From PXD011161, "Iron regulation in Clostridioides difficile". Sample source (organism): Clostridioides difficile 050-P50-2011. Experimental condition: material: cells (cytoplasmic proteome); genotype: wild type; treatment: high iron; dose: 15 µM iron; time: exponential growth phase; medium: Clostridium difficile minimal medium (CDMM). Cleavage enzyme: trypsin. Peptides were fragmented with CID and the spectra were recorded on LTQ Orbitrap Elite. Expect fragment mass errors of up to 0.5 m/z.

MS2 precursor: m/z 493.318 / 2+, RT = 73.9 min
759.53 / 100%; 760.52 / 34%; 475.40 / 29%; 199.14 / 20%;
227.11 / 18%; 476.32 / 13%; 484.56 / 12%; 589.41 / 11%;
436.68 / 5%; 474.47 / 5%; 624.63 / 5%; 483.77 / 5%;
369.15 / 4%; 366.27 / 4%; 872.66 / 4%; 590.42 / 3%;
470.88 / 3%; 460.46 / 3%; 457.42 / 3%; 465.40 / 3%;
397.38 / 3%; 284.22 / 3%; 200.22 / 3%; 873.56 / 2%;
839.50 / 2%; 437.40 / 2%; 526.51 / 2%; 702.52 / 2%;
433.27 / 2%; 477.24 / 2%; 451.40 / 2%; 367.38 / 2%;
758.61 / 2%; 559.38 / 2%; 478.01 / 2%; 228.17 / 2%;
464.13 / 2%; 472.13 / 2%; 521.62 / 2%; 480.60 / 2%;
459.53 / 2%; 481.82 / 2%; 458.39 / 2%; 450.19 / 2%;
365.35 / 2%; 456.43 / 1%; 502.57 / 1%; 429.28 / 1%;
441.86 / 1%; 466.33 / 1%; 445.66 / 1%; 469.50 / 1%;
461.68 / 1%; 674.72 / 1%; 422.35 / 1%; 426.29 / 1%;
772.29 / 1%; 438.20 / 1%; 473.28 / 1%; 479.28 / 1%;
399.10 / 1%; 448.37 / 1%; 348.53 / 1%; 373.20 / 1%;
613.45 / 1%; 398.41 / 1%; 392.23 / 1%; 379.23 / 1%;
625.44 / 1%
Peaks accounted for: y_4 460.46; y_5 +E 589.41; y_6 +L 702.52; y_7 +G 759.53; y_8 +L 872.66; b_2 +LL 227.11; b_3 +G 284.22; b_4 +L 397.38; b_5 +E 526.51; b_8 +SII 839.50; a_2 199.14; p-H2O++ 484.56; b_4 isotope 398.41; y_5 isotope 590.42; y_7 isotope 760.52; y_8 isotope 873.56
First choice: LLGLESIIK
ID confidence: high, 99%
Modifications: none | Monoisotopic mass: 984.6219 Da | Intensity explained: 61% | Bond coverage: 6 of 8 | Observed mass: 984.621 Da | Order taken from the database: S6-I8